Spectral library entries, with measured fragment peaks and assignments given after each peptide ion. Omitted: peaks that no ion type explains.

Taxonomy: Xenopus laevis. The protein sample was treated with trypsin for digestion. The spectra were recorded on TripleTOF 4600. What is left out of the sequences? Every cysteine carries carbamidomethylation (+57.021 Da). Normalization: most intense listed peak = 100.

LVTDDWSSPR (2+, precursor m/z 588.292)
(213.158,8) (b2)
(255.147,9) (y2-NH3)
(359.208,6) (y3)
(446.241,19) (y4)
(615.279,4) (y5-NH3)
(632.320,34) (y5)
(747.341,32) (y6)
(862.369,25) (y7)
(945.420,14) (y8-H2O)
(963.427,100) (y8)
Match confidence: very high, 99%

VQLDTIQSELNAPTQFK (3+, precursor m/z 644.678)
(211.106,13) (b2-NH3)
(228.137,28) (b2)
(294.180,17) (y2)
(439.223,14) (b4-NH3)
(456.250,11) (b4)
(523.281,26) (y4)
(539.280,21) (b5-H2O)
(557.300,15) (b5)
(602.329,19) (y5-H2O)
(620.338,21) (y5)
(652.377,14) (b6-H2O)
(670.381,19) (b6)
(691.375,62) (y6)
(788.396,13) (y7-NH3)
(805.424,100) (y7)
(867.476,6) (b8-H2O)
(901.497,17) (y8-NH3)
(918.498,34) (y8)
(996.520,8) (b9-H2O)
(1014.526,22) (b9)
(1117.553,12) (y10-NH3)
(1134.593,29) (y10)
(1244.631,6) (y11-H2O)
Match confidence: very high, 99%

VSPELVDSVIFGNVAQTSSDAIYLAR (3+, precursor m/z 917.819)
(227.103,29) (int. PE)
(246.157,10) (y2)
(314.137,9) (int. SPE)
(319.140,17) (int. FGN)
(340.188,37) (int. PEL)
(342.181,13) (int. GNVA)
(359.238,16) (y3)
(401.208,8) (int. VDSV)
(413.217,11) (int. NVAQ)
(418.212,10) (int. FGNV)
(427.218,15) (int. SPEL)
(439.257,15) (int. PELV)
(489.261,9) (y9-H2O 2+)
(498.297,10) (a5)
(505.276,9) (y4-NH3)
(508.277,9) (b5-H2O)
(522.304,41) (y4)
(526.288,26) (b5)
(554.284,39) (int. PELVD)
(604.308,7) (y11-NH3 2+)
(607.338,7) (b6-H2O)
(625.354,19) (b6)
(641.320,20) (int. PELVDS)
(689.371,6) (y13-NH3 2+)
(706.431,55) (y6)
(712.391,11) (a7)
(722.377,15) (b7-H2O)
(740.390,22) (b7)
(804.434,6) (y7-NH3)
(809.406,17) (b8-H2O)
(821.454,32) (y7)
(827.432,11) (b8)
(908.492,53) (y8)
(926.489,21) (b9)
(995.527,79) (y9)
(1039.572,15) (b10)
(1096.574,100) (y10)
(1206.611,17) (y11-H2O)
(1207.608,25) (y11-NH3)
(1224.636,57) (y11)
(1243.661,8) (b12)
(1277.657,22) (y12-H2O)
(1295.668,78) (y12)
(1394.735,9) (y13)
(1456.779,7) (b14)
(1547.786,6) (y15-H2O)
(1565.799,14) (y15)
Match confidence: very high, 99%

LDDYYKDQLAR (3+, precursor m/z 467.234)
(229.120,7) (b2)
(365.716,11) (y6 2+)
(487.298,11) (y4)
(602.329,44) (y5)
(730.427,40) (y6)
(893.490,26) (y7)
(1056.553,5) (y8)
(1171.577,85) (y9)
(1286.617,100) (y10)
Match confidence: very high, 99%

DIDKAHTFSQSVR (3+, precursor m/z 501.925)
(452.226,4) (int. DKAH)
(481.248,8) (y8 2+)
(576.315,34) (y5)
(705.384,3) (y6-H2O)
(723.385,21) (y6)
(824.436,15) (y7)
(943.489,14) (y8-H2O)
(961.491,7) (y8)
(1014.502,2) (y9-H2O)
(1015.502,3) (b9)
(1032.520,6) (y9)
(1257.636,16) (y11-H2O)
(1275.654,40) (y11)
(1503.763,100) (prec)
Match confidence: very high, 99%